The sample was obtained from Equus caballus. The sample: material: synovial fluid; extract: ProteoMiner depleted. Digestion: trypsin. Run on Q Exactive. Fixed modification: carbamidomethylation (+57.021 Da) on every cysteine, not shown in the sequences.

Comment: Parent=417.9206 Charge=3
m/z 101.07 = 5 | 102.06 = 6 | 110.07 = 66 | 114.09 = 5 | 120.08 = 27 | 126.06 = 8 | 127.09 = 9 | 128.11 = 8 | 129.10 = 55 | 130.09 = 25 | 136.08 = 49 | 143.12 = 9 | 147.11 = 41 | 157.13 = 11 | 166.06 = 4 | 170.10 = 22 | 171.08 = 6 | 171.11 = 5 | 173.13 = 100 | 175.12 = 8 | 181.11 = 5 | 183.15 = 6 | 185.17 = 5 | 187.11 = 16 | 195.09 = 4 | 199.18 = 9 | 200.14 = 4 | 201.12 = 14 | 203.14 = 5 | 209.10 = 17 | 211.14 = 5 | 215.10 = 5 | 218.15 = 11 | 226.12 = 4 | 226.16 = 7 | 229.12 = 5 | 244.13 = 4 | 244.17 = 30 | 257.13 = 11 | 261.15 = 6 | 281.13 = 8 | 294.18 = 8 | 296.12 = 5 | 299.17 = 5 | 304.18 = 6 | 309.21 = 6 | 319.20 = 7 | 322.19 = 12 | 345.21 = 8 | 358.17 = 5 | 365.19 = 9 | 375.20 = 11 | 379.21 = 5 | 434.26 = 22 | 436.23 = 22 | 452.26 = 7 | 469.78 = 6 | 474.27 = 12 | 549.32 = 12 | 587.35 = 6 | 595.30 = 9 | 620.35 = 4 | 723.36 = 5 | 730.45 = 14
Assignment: SLLAHGLQLTAK
Confidence in the match: 0.99
Other contenders: -
Mods: none | Theoretical neutral mass: 1250.7347 Da | Matched intensity: 48% | Bonds covered: 7 of 11 | Source protein: Myeloid cell nuclear differentiation antigen (MNDA, A0A9L0S3Z2) | Protein positions: 27-38
Interpreted peaks: 173.13 -> a2+, 110.07 -> imm H, 129.10 -> y1-H2O+, 147.11 -> y1+, 130.09 -> y1-NH3+, 434.26 -> y8++, 436.23 -> HGLQ internal, 730.45 -> y7+, 201.12 -> b2+, 322.19 -> LAH internal, 218.15 -> y2+, 319.20 -> y3+, 469.78 -> y9++, 299.17 -> GLQ internal, 101.07 -> imm Q, 379.21 -> LAHG internal, 200.14 -> y2-H2O+